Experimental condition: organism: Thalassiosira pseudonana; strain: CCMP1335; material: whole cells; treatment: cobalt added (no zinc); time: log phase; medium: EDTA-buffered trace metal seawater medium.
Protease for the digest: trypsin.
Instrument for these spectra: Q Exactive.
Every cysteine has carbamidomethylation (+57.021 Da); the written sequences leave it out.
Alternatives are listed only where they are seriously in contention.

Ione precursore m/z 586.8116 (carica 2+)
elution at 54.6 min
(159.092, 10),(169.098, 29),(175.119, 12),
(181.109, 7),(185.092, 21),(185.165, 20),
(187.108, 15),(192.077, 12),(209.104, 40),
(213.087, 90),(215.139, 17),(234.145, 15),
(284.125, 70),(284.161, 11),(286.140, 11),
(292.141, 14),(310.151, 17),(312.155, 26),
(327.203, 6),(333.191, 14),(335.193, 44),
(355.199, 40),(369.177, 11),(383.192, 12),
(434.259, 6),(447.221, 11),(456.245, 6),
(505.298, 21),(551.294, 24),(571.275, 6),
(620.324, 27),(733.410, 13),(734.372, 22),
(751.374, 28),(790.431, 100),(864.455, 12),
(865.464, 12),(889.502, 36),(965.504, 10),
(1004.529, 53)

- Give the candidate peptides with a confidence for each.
  APDVGIDAVTSK
Conf.: high, 99%

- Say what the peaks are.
  169.098 = b2; 185.092 = PD-CO internal; 213.087 = PD internal; 234.145 = y2; 284.125 = b3; 286.140 = GID internal; 312.155 = PDV internal; 335.193 = y3; 355.199 = a4; 369.177 = PDVG internal; 383.192 = b4; 434.259 = y4; 505.298 = y5; 551.294 = y11 2+; 620.324 = y6; 733.410 = y7; 790.431 = y8; 889.502 = y9; 1004.529 = y10

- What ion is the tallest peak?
  m/z 790.431: y8, the last 8 residues (GIDAVTSK), charge 1+.